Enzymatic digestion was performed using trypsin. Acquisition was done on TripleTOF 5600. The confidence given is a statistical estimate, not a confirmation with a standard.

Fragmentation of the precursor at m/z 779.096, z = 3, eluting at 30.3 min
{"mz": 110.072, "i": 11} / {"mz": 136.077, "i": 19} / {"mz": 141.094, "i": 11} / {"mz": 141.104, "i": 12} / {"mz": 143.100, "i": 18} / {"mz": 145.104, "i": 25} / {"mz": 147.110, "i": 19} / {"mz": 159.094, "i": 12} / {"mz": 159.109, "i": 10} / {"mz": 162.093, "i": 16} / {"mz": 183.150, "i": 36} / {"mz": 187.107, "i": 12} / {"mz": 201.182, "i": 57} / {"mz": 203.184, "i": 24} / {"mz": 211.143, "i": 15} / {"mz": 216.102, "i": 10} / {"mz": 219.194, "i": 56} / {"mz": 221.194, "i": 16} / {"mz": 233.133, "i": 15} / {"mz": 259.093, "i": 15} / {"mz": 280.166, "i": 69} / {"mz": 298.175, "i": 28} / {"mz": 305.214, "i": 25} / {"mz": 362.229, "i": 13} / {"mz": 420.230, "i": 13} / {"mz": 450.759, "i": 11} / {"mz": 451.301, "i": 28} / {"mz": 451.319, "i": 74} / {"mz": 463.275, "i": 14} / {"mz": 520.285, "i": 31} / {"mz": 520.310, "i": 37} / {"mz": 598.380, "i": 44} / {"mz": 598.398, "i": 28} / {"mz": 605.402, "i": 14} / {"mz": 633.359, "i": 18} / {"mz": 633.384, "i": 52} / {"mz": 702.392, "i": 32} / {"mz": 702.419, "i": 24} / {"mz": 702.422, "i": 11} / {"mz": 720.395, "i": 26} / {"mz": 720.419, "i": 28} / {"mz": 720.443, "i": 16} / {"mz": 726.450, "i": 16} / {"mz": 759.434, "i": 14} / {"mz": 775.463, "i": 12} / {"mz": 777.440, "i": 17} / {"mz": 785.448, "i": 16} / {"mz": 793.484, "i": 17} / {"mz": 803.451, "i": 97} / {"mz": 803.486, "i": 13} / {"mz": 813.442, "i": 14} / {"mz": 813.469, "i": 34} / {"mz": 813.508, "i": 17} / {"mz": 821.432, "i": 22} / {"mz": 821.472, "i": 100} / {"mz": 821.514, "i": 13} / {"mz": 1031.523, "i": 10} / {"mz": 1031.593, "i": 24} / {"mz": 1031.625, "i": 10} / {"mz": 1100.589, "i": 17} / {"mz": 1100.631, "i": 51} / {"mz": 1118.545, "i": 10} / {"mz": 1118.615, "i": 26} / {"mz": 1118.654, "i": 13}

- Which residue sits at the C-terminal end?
  K (lysine).

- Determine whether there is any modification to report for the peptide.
  Reportable modification: yes; an iTRAQ 8-plex tag on the N-terminus and an iTRAQ 8-plex tag on K17.

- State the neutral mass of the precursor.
  That works out to 2334.266 Da: (m/z − 1.00728) × 3.

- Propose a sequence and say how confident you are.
  - (+304.21)-GTGLSTPLSVSSMSQFK(+304.21) (99%)

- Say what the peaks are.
  280.166 = PLS-H2O internal | 298.175 = PLS internal | 305.214 = whole tag | 362.229 = b1 | 451.319 = y1 | 463.275 = b2 | 520.310 = b3 | 598.380 = y2 | 633.384 = b4 | 702.419 = b5-H2O | 720.419 = b5 | 726.450 = y3 | 803.451 = b6-H2O | 813.469 = y4 | 821.472 = b6 | 1031.593 = b8 | 1100.589 = y7-H2O | 1100.631 = b9-H2O | 1118.654 = b9

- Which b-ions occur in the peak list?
  b1, b2, b3, b4, b5, b6, b8 and b9.